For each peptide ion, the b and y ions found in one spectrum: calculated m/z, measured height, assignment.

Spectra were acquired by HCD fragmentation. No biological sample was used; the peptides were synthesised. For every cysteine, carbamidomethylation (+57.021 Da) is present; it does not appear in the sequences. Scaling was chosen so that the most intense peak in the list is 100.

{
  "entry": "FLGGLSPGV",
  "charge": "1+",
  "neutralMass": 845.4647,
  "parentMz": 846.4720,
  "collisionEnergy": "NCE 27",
  "data": {"175.108": [2, "y2"],"261.160": [6, "b2"],"272.160": [98, "y3"],"318.181": [3, "b3"],"359.193": [94, "y4"],"375.203": [18, "b4"],"472.277": [2, "y5"],"488.287": [18, "b5"],"575.319": [100, "b6"],"586.320": [17, "y7"],"672.372": [7, "b7"],"699.404": [2, "y8"],"729.393": [8, "b8"]}
}

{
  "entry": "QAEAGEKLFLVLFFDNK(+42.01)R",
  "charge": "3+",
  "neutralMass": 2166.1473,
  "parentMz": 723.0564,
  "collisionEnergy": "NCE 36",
  "data": {"175.119": [21, "y1"],"200.103": [7, "b2"],"329.146": [6, "b3"],"345.224": [4, "y2"],"459.267": [52, "y3"],"574.294": [29, "y4"],"714.342": [4, "b7"],"721.363": [81, "y5"],"827.426": [5, "b8"],"868.431": [100, "y6"],"974.494": [5, "b9"],"981.515": [64, "y7"],"1080.584": [29, "y8"],"1193.668": [11, "y9"],"1340.736": [6, "y10"]}
}

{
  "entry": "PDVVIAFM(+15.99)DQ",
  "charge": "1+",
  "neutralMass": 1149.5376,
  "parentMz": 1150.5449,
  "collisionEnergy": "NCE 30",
  "data": {"147.076": [4, "y1"],"213.087": [34, "b2"],"262.103": [6, "y2"],"312.155": [100, "b3"],"409.139": [23, "y3"],"411.224": [96, "b4"],"524.308": [30, "b5"],"556.207": [18, "y4"],"595.345": [42, "b6"],"627.244": [15, "y5"],"740.328": [8, "y6"],"742.413": [12, "b7"]}
}

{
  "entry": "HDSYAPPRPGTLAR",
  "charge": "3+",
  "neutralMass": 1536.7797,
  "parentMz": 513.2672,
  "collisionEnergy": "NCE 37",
  "data": {"175.119": [30, "y1"],"246.156": [2, "y2"],"253.093": [55, "b2"],"307.685": [2, "y6^2"],"340.125": [6, "b3"],"434.262": [3, "y8^2"],"460.288": [1, "y4"],"462.720": [1, "b8^2"],"482.788": [32, "y9^2"],"503.188": [4, "b4"],"517.309": [3, "y5"],"518.307": [18, "y10^2"],"574.226": [11, "b5"],"590.281": [2, "b11^2"],"599.838": [15, "y11^2"],"614.362": [33, "y6"],"643.354": [100, "y12^2"],"700.868": [98, "y13^2"],"964.569": [2, "y9"]}
}

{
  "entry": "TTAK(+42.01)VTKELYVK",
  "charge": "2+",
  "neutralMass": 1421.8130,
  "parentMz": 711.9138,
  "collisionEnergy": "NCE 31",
  "data": {"147.113": [63, "y1"],"203.103": [21, "b2"],"246.181": [32, "y2"],"274.140": [1, "b3"],"390.237": [1, "y6^2"],"409.245": [17, "y3"],"444.245": [37, "b4"],"451.253": [10, "b8^2"],"507.795": [2, "b9^2"],"522.329": [13, "y4"],"543.314": [14, "b5"],"575.348": [28, "y9^2"],"589.327": [4, "b10^2"],"610.866": [70, "y10^2"],"638.861": [2, "b11^2"],"644.361": [6, "b6"],"651.371": [12, "y5"],"661.390": [29, "y11^2"],"779.466": [13, "y6"],"880.514": [61, "y7"],"901.499": [25, "b8"],"979.582": [100, "y8"],"1014.583": [26, "b9"],"1149.688": [20, "y9"],"1177.646": [18, "b10"],"1220.725": [29, "y10"],"1276.715": [9, "b11"]}
}

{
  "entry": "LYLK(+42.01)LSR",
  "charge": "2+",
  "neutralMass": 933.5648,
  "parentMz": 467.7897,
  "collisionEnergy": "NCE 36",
  "data": {"175.119": [19, "y1"],"262.151": [5, "y2"],"277.155": [6, "b2"],"375.235": [24, "y3"],"545.341": [43, "y4"],"658.425": [100, "y5"],"821.488": [34, "y6"]}
}